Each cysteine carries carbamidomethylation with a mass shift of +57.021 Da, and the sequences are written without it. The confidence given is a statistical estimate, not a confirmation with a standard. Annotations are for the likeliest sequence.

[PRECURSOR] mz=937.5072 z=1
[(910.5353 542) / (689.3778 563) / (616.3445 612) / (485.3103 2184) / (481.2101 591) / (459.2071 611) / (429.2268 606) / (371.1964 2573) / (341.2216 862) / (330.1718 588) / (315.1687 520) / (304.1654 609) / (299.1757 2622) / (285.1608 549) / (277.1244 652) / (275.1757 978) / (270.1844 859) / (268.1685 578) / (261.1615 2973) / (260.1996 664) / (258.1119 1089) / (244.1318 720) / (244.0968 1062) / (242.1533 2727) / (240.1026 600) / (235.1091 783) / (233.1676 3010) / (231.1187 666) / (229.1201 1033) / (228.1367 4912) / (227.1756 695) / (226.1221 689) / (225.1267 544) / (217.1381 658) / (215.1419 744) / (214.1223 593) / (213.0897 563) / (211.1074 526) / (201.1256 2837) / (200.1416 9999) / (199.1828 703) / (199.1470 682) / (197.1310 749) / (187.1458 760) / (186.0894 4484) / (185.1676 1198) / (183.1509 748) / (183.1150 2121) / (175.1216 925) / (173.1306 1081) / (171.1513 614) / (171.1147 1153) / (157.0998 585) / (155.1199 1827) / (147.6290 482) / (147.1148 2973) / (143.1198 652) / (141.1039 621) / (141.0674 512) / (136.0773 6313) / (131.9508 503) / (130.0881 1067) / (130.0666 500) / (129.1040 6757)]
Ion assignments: 147.1148 y1, 260.1996 y2, 171.1147 b1, 228.1367 b2, 299.1757 b3, 129.1040 y1-H2O, 143.1198 a1, 200.1416 a2, 341.2216 GAVI internal
Sequences that fit:
* [+42.0106]-KGAVIS[+79.9663]LK: secure, 99%
Elemental formula: C39H73N10O14P; Theoretical neutral mass: 936.5045 Da; Error: -4.9 ppm; Explained intensity: 33%; Precursor neutral mass: 936.500 Da; Residues whose order the peaks leave open: V4-S6

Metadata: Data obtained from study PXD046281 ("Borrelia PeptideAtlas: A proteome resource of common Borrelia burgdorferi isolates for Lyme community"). The sample is from Borreliella burgdorferi.